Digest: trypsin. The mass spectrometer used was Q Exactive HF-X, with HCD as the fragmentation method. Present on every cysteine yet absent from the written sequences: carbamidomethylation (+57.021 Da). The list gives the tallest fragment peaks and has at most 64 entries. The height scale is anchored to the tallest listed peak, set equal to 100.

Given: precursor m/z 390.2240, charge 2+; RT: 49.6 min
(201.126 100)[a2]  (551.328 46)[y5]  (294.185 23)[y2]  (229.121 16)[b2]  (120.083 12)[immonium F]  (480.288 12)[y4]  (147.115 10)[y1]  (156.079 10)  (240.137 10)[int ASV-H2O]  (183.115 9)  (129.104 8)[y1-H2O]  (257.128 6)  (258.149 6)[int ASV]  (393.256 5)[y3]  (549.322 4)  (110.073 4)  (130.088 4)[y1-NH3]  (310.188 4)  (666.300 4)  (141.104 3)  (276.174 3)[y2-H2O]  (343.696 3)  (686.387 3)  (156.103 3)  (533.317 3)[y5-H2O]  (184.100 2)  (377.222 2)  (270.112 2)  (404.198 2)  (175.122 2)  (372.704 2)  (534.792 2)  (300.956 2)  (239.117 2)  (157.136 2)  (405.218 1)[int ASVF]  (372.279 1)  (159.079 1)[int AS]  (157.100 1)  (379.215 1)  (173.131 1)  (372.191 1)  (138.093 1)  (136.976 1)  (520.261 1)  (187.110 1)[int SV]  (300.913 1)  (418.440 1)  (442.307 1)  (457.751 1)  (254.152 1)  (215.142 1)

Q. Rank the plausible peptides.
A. DLASVFK
Estimated probability: 0.99

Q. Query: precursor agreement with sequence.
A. Theoretical m/z 390.2185; mass error +14.0 ppm.

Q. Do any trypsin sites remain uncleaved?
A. Zero.

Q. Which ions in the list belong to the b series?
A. b2.

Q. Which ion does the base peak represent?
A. That peak, m/z 201.126, is a2: the first 2 residues (DL), charge 1+, minus CO.